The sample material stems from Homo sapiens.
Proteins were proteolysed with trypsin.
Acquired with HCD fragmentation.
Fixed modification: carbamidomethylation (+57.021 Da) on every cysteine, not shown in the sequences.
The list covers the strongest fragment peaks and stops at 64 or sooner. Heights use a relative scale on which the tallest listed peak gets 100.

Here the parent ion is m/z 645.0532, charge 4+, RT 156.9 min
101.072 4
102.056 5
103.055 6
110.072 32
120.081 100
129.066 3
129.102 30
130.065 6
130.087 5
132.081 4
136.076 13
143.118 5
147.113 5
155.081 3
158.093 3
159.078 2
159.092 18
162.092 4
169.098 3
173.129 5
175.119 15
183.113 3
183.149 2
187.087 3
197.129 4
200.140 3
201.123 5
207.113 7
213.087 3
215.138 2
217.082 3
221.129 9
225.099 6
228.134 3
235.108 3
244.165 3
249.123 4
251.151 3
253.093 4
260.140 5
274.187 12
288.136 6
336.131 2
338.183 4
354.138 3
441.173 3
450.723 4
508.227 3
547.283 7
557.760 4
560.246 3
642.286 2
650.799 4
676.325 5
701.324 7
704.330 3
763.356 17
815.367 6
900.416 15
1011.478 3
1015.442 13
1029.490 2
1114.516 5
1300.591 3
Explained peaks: 175.119 -> y1 +R, 274.187 -> y2 +V, 547.283 -> y5 +SGE, 676.325 -> y6 +E, 763.356 -> y7 +S, 900.416 -> y8 +H, 1015.442 -> y9 +D, 508.227 -> y9 2+, 1114.516 -> y10 +V, 557.760 -> y10 2+, 1300.591 -> y11 +W, 650.799 -> y11 2+, 235.108 -> b2 +FS, 701.324 -> b6, 815.367 -> b8 +GG, 1029.490 -> b10 +IT, 158.093 -> y1-NH3, 642.286 -> y11-NH3 2+, 207.113 -> a2, 197.129 -> internal IT-H2O, 215.138 -> internal IT, 217.082 -> internal SE, 221.129 -> internal TF-CO, 225.099 -> internal SH, 228.134 -> internal LGG, 249.123 -> internal TF, 251.151 -> internal HL, 253.093 -> internal DH, 260.140 -> internal TW-CO, 288.136 -> internal TW, 336.131 -> internal ESH-H2O, 338.183 -> internal SHL, 354.138 -> internal ESH, 441.173 -> internal SESH, 102.056 -> Imm-E, 110.072 -> Imm-H, 120.081 -> Imm-F, 159.092 -> Imm-W
Best candidate: FSESHLGGITFTWVDHSESGEVR, 99%
Calculated mass: 2576.1932 Da | Mass error: -3.7 ppm | Intensity explained: 73% | From protein: Signal transducer and activator of transcription 4 (STAT4, Q14765) | Species: Homo sapiens | Precursor neutral mass: 2576.184 Da | Stretches of unproven order: F1-S2, E3-L6, I9-T10, F11-T12, S19-E21